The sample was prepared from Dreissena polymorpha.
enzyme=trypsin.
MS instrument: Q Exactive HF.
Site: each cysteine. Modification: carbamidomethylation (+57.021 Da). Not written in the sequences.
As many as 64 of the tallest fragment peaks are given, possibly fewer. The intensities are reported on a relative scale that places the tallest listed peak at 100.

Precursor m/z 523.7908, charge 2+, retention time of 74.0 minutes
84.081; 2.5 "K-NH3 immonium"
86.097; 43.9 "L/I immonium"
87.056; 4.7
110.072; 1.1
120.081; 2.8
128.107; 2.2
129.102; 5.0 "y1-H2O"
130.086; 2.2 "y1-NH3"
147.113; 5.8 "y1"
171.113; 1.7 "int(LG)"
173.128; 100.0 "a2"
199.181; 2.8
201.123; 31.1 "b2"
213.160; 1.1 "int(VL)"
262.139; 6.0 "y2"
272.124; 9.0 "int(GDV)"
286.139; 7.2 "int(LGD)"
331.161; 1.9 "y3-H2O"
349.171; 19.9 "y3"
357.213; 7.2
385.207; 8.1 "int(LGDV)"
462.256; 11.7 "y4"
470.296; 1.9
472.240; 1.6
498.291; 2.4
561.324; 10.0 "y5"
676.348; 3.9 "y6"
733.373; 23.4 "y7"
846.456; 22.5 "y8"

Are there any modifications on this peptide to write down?
No.

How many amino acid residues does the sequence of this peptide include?
A total of 10 residues.

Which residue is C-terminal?
K = lysine.

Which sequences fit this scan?
- SLLGDVLSDK (firm, 99%)

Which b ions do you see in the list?
b2.